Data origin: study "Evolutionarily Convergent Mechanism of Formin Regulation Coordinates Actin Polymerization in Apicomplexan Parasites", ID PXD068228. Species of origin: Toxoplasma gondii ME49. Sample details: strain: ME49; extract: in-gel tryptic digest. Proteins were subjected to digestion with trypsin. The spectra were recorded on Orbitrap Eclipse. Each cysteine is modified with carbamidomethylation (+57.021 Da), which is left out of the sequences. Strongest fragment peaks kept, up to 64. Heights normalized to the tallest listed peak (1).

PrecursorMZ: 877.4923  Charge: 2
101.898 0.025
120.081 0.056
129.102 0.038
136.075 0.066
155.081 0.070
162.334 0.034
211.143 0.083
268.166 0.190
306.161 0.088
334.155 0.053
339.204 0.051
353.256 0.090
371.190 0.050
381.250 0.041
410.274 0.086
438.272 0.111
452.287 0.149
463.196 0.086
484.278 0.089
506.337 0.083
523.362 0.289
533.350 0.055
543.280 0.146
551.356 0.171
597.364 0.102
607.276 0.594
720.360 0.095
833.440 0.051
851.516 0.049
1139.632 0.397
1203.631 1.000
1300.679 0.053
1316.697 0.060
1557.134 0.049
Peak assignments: 607.276 y(5)+; 720.360 y(6)+; 833.440 y(7)+; 1203.631 y(11)+; 438.272 b(5)+; 551.356 b(6)+; 129.102 y(1)-H2O+; 543.280 y(5)-CH4SO+; 1139.632 y(11)-CH4SO+; 533.350 b(6)-H2O+; 410.274 a(5)+; 523.362 a(6)+; 155.081 int. GP; 211.143 int. PL; 268.166 int. GPL; 371.190 int. PSSV; 381.250 int. GPLI; 484.278 int. PSSVI; 597.364 int. PSSVII
Sequence: AVGPLIPSSVIIPTDM(ox)K
How sure: fairly high, 90%
Modifications: oxidation on M16
Precursor mass error: +0.3 ppm
Intensity explained: 79%
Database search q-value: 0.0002
Source protein: Thioredoxin, putative (TGME49_209950, A0A125YN61)
Organism: Toxoplasma gondii
Measured neutral mass: 1752.970 Da
Residues the ladder does not order: A1-L5, P7-V10, P13-K17